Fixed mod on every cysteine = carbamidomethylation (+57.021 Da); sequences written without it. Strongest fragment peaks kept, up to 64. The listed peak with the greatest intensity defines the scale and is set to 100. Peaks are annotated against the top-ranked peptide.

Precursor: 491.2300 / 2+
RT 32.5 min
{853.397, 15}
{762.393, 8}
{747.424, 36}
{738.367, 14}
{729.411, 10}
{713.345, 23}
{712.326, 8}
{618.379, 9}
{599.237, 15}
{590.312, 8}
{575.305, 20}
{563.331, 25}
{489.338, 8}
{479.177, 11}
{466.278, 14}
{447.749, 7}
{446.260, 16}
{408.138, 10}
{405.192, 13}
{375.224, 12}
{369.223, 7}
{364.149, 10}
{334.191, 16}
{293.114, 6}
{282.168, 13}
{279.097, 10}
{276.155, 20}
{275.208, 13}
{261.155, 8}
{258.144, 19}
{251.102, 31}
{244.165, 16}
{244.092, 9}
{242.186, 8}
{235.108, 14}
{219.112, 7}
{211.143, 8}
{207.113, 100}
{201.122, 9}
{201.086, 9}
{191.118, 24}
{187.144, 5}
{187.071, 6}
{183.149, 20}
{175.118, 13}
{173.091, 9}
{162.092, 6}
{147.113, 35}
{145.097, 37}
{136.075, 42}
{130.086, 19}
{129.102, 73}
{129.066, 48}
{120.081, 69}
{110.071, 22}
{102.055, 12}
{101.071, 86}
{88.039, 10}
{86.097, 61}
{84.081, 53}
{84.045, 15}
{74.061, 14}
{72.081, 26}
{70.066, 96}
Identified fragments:
- y1, 147.113
- y2, 276.155
- y3, 375.224
- y4, 446.260
- y5, 575.305
- y6, 738.367
- y7, 853.397
- b2, 129.066
- b3, 244.092
- y1-18, 129.102
- y1-17, 130.086
- y2-18, 258.144
- a2, 101.071
- int. DYE, 408.138
- int. ADYE, 479.177
- immonium V, 72.081
- immonium E-18, 84.045
- immonium K-17, 84.081
- immonium D, 88.039
- immonium E, 102.055
- immonium Y, 136.075
Leading candidate: GADYEAVEK
How sure: secure
Alternatives: none
Chemical formula: C42H64N10O17
Calculated mass: 980.4451 Da
Precursor error: +0.4 ppm
Bonds covered: 7 of 8
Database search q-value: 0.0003
Order not fixed by the main ion series: G1-A2
Likely also present: SFEETLKK (2+), giving b2 235.108, y2 275.208, b3 364.149, y4 489.338, y5 618.379, y6 747.424

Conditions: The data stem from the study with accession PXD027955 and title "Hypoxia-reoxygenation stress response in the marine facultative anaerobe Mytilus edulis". Source organism: Mytilus edulis. Experimental condition: material: digestive gland mitochondria; extract: phosphoprotein enrichment; treatment: normoxic control. Proteolytic enzyme: trypsin. Instrument = Q Exactive.